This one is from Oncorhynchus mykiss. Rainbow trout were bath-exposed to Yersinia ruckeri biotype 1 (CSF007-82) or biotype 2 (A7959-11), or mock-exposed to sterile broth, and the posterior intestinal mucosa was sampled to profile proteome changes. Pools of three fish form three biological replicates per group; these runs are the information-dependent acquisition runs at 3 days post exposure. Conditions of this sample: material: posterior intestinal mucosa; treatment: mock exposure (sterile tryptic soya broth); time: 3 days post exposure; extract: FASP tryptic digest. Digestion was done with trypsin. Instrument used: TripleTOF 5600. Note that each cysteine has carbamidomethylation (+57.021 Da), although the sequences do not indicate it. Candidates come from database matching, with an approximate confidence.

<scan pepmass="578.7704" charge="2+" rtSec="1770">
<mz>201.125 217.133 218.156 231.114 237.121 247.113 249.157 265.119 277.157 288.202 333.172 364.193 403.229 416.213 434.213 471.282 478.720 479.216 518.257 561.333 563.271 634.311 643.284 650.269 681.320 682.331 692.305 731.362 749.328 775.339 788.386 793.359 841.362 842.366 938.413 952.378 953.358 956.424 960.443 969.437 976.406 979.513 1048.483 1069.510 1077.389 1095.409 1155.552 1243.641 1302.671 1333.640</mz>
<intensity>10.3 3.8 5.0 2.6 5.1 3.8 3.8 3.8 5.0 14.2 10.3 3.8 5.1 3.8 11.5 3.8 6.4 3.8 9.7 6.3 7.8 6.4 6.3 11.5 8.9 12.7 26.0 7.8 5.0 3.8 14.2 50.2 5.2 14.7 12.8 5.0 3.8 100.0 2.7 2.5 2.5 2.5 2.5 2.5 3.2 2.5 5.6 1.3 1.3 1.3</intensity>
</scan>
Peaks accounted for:
333.172,y3
563.271,y5
692.305,y6
793.359,y7
956.424,y8
478.720,y8 2+
1069.510,y9
201.125,b2
364.193,b3
416.213,y4-H2O
775.339,y7-H2O
938.413,y8-H2O
265.119,int(YT)
277.157,int(LY)
Match: SLYTEETGEK (confidence 99%)
PTMs: none; Formula: C49H77N11O21; Matched intensity: 54%; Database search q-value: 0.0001; Observed mass: 1155.526 Da; Order not shown by the fragments: E6-T7, G8-K10